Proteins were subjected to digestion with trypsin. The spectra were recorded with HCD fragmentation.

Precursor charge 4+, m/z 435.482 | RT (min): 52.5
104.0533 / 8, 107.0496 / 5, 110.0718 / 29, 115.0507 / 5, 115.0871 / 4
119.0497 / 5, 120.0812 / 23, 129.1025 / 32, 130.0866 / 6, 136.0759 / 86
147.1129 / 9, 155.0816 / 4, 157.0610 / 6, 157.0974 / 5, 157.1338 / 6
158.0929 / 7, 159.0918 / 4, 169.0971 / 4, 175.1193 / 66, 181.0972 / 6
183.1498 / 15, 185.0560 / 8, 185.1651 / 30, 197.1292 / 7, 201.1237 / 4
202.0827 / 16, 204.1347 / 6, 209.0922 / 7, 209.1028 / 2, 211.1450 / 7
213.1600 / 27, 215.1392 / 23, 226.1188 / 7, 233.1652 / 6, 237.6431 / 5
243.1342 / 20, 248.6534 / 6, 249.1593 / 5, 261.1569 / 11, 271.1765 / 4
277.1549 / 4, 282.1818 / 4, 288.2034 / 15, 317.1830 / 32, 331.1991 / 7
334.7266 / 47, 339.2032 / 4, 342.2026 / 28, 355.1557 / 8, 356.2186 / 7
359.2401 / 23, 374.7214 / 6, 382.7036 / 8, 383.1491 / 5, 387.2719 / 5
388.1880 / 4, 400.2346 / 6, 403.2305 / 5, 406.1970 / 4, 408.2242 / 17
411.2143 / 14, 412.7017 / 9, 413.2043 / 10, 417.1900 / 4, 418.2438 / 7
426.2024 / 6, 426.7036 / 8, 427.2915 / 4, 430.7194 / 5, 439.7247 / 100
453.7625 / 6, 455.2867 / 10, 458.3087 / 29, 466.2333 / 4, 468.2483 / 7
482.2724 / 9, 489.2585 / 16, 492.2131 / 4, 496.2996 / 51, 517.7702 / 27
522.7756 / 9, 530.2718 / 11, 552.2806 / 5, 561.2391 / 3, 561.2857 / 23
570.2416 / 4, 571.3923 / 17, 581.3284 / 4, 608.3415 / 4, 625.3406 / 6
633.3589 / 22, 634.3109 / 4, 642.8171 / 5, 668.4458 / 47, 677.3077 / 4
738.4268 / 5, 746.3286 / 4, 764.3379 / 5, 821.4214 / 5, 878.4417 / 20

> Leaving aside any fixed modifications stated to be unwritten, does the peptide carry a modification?
Negative.

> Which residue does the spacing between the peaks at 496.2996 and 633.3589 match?
Between the peaks lies a gap of 137.0593, matching histidine (H), for which the residue mass is 137.0589.

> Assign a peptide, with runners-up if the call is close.
VLELYSGVGGMHHALR (0.99)

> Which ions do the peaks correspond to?
439.7247,y8++
136.0759,imm Y
175.1193,y1
496.2996,y4
317.1830,y5++
129.1025,int. GV-CO
185.1651,a2
110.0718,imm H
342.2026,b3
517.7702,y10++
213.1600,b2
359.2401,y3
561.2857,y11++
215.1392,int. LE-CO
633.3589,y5
243.1342,int. LE
878.4417,y8
489.2585,y9++
288.2034,y2
411.2143,y7++
455.2867,b4
382.7036,y6++
104.0533,imm M
158.0929,y1-NH3
356.2186,int. LEL
248.6534,y4++
249.1593,int. LY-CO
642.8171,y12++
383.1491,int. GGMH
821.4214,y7
552.2806,y11-H2O++
115.0507,int. GG
157.0974,int. GV
388.1880,int. ELY-H2O
271.1765,y2-NH3
277.1549,int. LY
406.1970,int. ELY
427.2915,a4
209.1028,int. HA

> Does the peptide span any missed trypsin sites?
No missed sites.

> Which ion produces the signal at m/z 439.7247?
The signal at m/z 439.7247 corresponds to y8++, namely the last 8 residues (GGMHHALR), charge 2+.